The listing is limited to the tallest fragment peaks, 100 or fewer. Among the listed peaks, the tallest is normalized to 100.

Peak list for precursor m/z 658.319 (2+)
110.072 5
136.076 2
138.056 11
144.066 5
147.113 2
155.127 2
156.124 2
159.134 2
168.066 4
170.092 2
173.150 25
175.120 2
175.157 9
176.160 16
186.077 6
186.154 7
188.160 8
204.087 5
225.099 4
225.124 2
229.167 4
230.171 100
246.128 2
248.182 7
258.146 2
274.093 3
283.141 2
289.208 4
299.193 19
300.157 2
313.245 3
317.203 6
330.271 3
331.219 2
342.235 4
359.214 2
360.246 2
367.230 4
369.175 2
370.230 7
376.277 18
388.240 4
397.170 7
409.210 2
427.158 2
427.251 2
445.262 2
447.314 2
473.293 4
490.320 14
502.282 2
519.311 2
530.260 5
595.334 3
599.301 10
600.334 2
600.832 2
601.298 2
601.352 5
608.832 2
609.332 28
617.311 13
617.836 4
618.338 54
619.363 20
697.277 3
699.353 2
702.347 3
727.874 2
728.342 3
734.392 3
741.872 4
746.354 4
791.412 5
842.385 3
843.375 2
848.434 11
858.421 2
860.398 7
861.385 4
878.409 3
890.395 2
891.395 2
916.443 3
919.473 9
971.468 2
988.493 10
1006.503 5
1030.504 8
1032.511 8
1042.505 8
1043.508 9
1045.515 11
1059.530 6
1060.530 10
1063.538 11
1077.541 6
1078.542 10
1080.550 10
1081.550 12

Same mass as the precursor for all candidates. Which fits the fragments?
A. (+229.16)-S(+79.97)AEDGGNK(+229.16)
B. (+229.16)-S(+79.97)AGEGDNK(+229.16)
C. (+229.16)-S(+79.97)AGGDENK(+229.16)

Pick C, (+229.16)-S(+79.97)AGGDENK(+229.16).

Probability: 99%
What each peak is:
mz,ion
230.171,whole tag
369.175,a1
370.230,b2-H3PO4
376.277,y1
397.170,b1
427.251,b3-H3PO4
473.293,y2-NH3
490.320,y2
599.301,b5-H3PO4
601.352,y3-H2O
609.332,precursor-H3PO4 2+
619.363,y3
697.277,b5
728.342,b6-H3PO4
734.392,y4
791.412,y5
842.385,b7-H3PO4
843.375,b7-H3PO4 isotope
848.434,y6
919.473,y7